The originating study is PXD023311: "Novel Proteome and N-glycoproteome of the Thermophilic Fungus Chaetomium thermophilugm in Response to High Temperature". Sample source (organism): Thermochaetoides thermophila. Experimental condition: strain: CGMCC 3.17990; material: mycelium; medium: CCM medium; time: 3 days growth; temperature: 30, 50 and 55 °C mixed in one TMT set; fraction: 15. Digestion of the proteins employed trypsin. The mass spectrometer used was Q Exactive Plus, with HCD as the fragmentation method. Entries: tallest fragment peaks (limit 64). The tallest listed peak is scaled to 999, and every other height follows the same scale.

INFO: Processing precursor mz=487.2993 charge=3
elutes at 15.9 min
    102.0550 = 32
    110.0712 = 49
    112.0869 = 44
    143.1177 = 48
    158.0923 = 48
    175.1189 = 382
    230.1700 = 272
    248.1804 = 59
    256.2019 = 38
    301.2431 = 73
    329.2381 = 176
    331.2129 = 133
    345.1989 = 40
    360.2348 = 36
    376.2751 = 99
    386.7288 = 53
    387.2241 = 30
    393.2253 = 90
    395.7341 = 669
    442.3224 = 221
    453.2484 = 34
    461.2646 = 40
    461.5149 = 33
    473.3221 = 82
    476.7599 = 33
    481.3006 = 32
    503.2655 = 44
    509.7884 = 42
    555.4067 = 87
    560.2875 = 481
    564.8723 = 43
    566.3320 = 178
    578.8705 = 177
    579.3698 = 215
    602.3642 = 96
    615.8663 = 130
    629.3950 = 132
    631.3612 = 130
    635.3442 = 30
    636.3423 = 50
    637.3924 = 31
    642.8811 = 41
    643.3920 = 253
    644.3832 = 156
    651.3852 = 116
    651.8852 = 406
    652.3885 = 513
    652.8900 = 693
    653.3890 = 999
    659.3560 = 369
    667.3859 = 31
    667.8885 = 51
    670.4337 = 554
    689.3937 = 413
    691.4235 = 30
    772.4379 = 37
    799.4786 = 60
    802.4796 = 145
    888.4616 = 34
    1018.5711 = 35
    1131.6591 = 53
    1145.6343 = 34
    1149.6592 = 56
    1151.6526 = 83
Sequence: [+229.1629]-VILDEK[+229.1629]ER [99%]
Modifications: a TMT 6/10/11-plex tag on the N-terminus and a TMT 6/10/11-plex tag on K6
Molecular formula: C59[13C]8H116N14[15N]2O19
Monoisotopic mass: 1458.8812 Da
Bonds covered: 7 of 7
Order not fixed by the main ion series: none
Fragment annotation: y4++ at 395.7341 | b4+ at 670.4337 | y1+ at 175.1189 | tag ion at 230.1700 | b7++ at 643.3920 | b2+ at 442.3224 | b6++ isotope at 579.3698 | y7++ at 566.3320 | b6++ at 578.8705 | b1+ at 329.2381 | y3++ at 331.2129 | b3+ at 555.4067 | a1+ at 301.2431 | b5+ at 799.4786 | y7+ at 1131.6591 | y4-H2O++ at 386.7288 | y1-NH3+ at 158.0923 | immonium R-NH3 at 112.0869 | y6++ at 509.7884 | y6+ at 1018.5711 | y5++ at 453.2484 | y5-NH3+ at 888.4616 | prec-H2O+++ at 481.3006 | immonium E at 102.0550 | y4-NH3++ at 387.2241